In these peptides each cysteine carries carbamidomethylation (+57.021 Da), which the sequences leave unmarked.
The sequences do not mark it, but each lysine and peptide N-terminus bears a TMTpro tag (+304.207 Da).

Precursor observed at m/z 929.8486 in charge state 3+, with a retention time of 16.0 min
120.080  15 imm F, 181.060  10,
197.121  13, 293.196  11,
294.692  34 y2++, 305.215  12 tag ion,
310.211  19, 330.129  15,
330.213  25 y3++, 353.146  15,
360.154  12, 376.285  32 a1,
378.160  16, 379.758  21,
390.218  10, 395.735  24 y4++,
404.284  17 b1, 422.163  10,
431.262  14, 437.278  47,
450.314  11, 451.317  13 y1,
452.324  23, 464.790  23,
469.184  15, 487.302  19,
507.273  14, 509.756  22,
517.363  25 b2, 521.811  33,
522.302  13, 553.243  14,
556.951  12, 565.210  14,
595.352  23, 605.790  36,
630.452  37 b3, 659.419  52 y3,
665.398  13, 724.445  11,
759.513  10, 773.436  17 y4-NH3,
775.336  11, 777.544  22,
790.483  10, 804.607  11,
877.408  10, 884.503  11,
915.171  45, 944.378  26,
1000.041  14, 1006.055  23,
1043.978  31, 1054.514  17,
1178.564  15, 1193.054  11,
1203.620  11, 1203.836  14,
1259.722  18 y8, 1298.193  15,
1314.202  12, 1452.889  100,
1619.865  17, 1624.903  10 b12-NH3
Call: VLLQNTSFFSSLLNEMAHK, probability 0.90
Mods: only the fixed ones
Protein match: Importin-11 (IPO11, Q9UI26)
Protein positions: 798-816
Taxon: Homo sapiens
Precursor neutral mass: 2786.524 Da
Order not fixed by the main ion series: Q4-S11, L12-E15

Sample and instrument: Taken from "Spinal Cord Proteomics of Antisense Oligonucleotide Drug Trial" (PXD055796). Sampled organism(s): Homo sapiens. The sample: run type: fraction series; material: spinal cord tissue; extract: high-pH reversed-phase peptide fraction; fraction: 54. Digestion of the proteins employed trypsin. Acquisition details: instrument Orbitrap Astral, fragmentation HCD.